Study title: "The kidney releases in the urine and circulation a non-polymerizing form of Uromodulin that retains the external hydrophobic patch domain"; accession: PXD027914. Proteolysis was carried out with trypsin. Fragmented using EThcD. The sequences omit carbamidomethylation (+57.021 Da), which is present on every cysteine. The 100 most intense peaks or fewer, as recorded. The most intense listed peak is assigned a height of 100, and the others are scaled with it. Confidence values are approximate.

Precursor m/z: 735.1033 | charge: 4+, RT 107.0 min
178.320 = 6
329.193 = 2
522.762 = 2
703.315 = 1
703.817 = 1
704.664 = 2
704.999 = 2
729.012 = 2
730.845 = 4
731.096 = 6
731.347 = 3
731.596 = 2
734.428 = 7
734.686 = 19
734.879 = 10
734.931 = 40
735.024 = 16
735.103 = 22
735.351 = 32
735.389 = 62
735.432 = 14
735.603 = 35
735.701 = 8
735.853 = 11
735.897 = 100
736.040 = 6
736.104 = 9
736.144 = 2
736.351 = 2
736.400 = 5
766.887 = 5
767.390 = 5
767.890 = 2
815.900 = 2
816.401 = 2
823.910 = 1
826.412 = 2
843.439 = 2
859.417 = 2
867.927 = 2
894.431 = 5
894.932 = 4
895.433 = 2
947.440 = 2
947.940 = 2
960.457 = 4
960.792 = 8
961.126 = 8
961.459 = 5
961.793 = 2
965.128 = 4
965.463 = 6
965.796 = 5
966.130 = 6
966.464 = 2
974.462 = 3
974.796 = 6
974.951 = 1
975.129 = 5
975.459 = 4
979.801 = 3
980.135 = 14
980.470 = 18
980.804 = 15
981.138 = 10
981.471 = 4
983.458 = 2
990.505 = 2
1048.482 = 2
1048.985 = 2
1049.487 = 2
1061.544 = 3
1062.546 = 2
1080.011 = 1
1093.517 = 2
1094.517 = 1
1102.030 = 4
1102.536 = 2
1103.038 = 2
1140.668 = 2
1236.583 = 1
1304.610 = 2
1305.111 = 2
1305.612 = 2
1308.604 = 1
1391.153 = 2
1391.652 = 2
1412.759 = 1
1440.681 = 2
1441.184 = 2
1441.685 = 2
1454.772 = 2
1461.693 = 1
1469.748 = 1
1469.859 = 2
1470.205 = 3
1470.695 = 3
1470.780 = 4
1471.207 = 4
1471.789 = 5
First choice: SM[Oxidation]APNPIVFACSNPDPEISPELAHATR
Probability correct: 0.99
Formula: C126H197N35O42S2
Mass error: +1.5 ppm
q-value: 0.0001
Ion assignments:
prec++++ M+2: 735.603
prec++++ M+1: 735.351
prec++++: 735.103
prec++++ M+3: 735.853
prec-NH3++++ M+1: 731.096
y14++: 766.887
y14++ M+1: 767.390
prec-NH3++++: 730.845
prec-NH3++++ M+2: 731.347
prec+++: 979.801
c10: 1061.544
c24++ M+1: 1305.111
z15++: 815.900
z15++ M+1: 816.401
prec-NH3++++ M+3: 731.596
c8: 843.439
y17++: 947.440
z19++ M+1: 1048.985
c10 M+1: 1062.546
c9: 990.505
b8: 826.412
y3-H2O: 329.193
y19+++: 704.664
y14++ M+2: 767.890
c24++ M+2: 1305.612
z19++: 1048.482
z19++ M+2: 1049.487
z16++: 859.417
y17++ M+1: 947.940
y19+++ M+1: 704.999
c24++: 1304.610
y15++: 823.910
c12: 1308.604